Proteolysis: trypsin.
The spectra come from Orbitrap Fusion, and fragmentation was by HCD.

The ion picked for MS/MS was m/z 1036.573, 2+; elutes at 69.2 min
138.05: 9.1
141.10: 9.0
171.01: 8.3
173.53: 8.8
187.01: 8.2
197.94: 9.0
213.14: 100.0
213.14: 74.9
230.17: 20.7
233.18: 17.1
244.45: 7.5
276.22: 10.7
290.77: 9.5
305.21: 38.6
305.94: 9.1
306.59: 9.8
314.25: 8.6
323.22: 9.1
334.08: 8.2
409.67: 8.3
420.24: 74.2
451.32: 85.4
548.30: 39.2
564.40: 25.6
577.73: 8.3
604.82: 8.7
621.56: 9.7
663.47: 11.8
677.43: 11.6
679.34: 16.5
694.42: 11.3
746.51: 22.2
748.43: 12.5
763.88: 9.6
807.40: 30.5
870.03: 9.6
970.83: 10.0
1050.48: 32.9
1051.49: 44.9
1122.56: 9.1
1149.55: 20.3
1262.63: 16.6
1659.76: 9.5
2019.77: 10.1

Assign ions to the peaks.
ion	m/z
y(1) +K(tmtpro)	451.32
y(2) +L	564.40
y(3) +V	663.47
b(1) +(tmtpro)-D	420.24
b(2) +Q	548.30
b(3) +M	679.34
b(4) +Q	807.40
b(6) +QD	1050.48
b(7) +V	1149.55
b(8) +I	1262.63
y(4)-CH4SO	746.51
intact tag	305.21

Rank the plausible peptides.
(tmtpro)-DQMQQDVIM(ox)VLK(tmtpro)
Posterior probability: 0.99